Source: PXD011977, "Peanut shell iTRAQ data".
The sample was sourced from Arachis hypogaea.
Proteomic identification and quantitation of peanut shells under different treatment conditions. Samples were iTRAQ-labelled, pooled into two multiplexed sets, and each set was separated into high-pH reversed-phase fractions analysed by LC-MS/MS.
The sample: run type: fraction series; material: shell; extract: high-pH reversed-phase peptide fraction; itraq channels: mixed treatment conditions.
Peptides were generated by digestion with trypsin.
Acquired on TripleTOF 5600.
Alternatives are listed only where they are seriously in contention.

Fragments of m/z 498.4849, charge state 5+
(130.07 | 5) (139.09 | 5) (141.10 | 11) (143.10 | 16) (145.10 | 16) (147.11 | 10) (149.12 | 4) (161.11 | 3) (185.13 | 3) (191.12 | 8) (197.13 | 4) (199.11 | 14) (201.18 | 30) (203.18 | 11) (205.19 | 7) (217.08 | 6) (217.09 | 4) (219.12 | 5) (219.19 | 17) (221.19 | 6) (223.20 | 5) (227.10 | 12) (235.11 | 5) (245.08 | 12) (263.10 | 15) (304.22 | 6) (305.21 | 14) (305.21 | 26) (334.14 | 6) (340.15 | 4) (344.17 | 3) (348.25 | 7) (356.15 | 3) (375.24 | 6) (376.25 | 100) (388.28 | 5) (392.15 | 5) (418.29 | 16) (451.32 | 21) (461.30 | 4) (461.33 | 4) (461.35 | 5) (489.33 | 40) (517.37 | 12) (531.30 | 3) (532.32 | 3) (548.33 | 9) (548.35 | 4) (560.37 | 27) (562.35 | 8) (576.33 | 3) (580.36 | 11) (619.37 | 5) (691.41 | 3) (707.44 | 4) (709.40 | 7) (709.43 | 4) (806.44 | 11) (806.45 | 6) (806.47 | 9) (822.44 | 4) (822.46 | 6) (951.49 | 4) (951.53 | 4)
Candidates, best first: {"(itraq8)-AIAFDEIDK(itraq8)APEEK(itraq8)": "firm"}
Mods: an iTRAQ 8-plex tag on the N-terminus, an iTRAQ 8-plex tag on K9 and an iTRAQ 8-plex tag on K14 | Elemental formula: C91[13C]21H182N25[15N]3O34 | Precursor error: -4.3 ppm | Intensity explained: 42% | Bond coverage: 10 of 13 | Measured neutral mass: 2487.388 Da | Order not shown by the fragments: E6-K9
Fragment assignments: 376.25 = b(1), 489.33 = b(2), 560.37 = b(3), 305.21 = intact tag, 451.32 = y(1), 580.36 = y(2), 806.47 = b(9)(2+), 562.35 = y(2)-18, 709.40 = y(3), 348.25 = a(1), 806.45 = y(4), 822.46 = b(5), 619.37 = int DK(itraq8)A, 707.44 = b(4)